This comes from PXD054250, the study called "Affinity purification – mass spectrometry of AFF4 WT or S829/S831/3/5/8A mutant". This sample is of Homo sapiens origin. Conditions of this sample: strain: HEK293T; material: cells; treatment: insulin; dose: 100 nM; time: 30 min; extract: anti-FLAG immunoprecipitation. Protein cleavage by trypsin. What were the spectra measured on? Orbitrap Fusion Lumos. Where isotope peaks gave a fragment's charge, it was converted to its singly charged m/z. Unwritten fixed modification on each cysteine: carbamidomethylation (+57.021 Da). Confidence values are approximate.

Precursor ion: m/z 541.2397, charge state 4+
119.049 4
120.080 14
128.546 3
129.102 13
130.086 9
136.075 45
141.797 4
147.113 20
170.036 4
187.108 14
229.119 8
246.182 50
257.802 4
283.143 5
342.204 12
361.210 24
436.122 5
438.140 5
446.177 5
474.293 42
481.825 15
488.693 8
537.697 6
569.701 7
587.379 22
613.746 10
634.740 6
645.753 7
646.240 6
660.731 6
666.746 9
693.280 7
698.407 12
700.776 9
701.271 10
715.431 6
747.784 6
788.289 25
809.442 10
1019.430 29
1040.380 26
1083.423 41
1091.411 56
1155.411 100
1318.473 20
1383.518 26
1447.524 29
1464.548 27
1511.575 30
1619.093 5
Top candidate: DQM(+15.99)QQQLNDYEQLLDVK with a calcium ion in place of two protons (+37.947 Da) (unlocalised), 0.90
Protein: Lamin-B1 (LMNB1, P20700)
Protein positions: 351-367
Protein's organism: Homo sapiens
Neutral mass: 2160.930 Da
Assigned peaks:
y1-H2O 129.10
y1-NH3 130.09
immonium Y 136.08
y1 147.11
int. LD 229.12
y2 246.18
int. LLD 342.20
y3 361.21
y4 474.29
y5 587.38
y6-NH3 698.41
y6 715.43
b8 1040.38
b9-CH4SO 1091.41
b9 1155.41
b10 1318.47
b11-CH4SO 1383.52
b11 1447.52
b12-CH4SO 1511.58